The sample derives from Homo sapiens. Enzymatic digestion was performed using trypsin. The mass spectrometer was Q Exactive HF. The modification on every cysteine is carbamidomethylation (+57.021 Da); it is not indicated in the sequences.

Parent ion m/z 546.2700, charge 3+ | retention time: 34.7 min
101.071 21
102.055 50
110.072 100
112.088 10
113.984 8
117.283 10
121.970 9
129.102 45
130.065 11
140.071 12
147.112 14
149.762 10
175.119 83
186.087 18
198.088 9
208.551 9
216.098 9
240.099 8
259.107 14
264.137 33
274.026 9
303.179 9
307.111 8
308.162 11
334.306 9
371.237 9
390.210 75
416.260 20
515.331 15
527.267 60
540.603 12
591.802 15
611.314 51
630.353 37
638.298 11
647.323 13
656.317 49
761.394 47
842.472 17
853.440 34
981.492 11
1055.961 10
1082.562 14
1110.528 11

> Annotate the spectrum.
y1 +R: 175.119
y3 +TN: 390.210
y4 +H: 527.267
y4++: 264.137
y5 +E: 656.317
y9++: 591.802
b5: 611.314
b7 +LE: 853.440
b8 +Q: 981.492
b9 +E: 1110.528
y5-H2O: 638.298
y10-H2O++: 647.323
b3-H2O: 308.162
parent-NH3+++: 540.603
internal TN-H2O: 198.088
internal TN: 216.098
imm. Q: 101.071
imm. E: 102.055
imm. H: 110.072
imm. R-NH3: 112.088

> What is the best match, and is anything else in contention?
#1 [Gln->pyro-Glu]-QTIERLEQEHTNR	90%

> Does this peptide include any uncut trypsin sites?
Uncut after R5; total 1.

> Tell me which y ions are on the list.
y1, y3, y4, y5 and y9.

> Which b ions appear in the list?
b5, b7, b8 and b9.